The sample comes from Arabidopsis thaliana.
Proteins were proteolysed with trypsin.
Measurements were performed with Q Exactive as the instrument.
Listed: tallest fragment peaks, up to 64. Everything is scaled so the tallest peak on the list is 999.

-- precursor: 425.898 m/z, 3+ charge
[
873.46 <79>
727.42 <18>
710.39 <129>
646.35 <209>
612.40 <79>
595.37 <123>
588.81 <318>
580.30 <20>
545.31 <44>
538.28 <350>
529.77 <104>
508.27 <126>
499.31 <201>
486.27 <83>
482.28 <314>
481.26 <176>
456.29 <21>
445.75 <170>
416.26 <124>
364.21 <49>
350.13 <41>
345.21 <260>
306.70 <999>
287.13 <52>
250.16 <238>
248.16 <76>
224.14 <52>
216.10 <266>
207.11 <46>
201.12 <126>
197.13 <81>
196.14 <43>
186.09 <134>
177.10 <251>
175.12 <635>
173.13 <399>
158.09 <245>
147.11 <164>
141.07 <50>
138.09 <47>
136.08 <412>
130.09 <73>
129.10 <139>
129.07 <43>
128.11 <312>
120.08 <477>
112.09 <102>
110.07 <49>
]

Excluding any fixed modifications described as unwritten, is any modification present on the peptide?
Nope.

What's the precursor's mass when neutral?
From (m/z − 1.00728) × 3 we get 1274.672 Da.

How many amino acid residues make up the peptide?
Number of residues: 11.

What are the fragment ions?
306.70 (y5^2+), 175.12 (y1), 136.08 (immonium Y), 173.13 (a2), 538.28 (y9^2+), 588.81 (y10^2+), 482.28 (y4-NH3), 216.10 (TN internal), 158.09 (y1-NH3), 250.16 (y4^2+), 499.31 (y4), 481.26 (y8^2+), 445.75 (y7^2+), 186.09 (NA internal), 710.39 (y6-NH3), 201.12 (b2), 595.37 (y5-NH3), 529.77 (y9-NH3^2+), 112.09 (immonium R-NH3), 873.46 (y7-NH3), 612.40 (y5), 287.13 (TNA internal), 364.21 (y6^2+), 350.13 (AYD internal), 580.30 (y10-NH3^2+), 727.42 (y6)

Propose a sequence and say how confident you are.
VTNAYDLPARR
Confidence: firm

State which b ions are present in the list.
b2.

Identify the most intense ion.
The signal at m/z 306.70 corresponds to y5^2+, namely the last 5 residues (LPARR), charge 2+.

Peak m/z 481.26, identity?
Identity of m/z 481.26: y8^2+ - the last 8 residues (AYDLPARR), charge 2+.